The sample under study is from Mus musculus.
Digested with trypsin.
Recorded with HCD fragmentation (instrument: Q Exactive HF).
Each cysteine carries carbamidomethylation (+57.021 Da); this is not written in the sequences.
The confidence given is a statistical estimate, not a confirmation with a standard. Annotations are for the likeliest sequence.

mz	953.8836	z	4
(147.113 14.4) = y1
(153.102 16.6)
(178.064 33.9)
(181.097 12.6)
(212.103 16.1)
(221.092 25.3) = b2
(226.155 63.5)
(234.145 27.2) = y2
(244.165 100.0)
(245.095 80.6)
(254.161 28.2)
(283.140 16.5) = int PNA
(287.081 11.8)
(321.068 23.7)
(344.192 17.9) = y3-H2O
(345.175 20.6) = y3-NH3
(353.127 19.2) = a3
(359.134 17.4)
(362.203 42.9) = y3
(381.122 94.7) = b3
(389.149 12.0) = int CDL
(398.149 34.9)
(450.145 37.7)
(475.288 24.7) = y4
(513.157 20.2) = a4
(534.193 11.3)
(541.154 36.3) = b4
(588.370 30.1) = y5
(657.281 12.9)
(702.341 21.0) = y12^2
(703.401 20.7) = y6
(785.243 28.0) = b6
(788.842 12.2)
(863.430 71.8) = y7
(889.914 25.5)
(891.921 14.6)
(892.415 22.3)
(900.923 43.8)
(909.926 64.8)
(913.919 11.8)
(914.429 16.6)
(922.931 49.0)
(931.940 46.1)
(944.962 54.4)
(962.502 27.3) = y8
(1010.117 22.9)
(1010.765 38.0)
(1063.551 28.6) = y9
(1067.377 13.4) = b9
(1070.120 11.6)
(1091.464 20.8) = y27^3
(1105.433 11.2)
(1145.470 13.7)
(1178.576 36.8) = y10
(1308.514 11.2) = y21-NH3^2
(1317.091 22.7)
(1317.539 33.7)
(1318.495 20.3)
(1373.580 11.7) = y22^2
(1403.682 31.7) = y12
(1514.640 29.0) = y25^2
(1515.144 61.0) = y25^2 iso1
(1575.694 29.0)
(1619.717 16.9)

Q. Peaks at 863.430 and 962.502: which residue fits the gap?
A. The peaks are 99.072 apart, matching valine (V) with residue mass 99.068.

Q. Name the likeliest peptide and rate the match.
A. YGCCPM[+15.9949]PNAICCSDHLHCCPQDTVCDLIQSK (prob. 99%)

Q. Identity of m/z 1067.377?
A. The annotation at m/z 1067.377 is b9, which stands for the first 9 residues (YGCCPMPNA), charge 1+.

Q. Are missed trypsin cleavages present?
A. No missed sites.

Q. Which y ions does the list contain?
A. y1, y2, y3, y4, y5, y6, y7, y8, y9, y10, y12, y22, y25 and y27.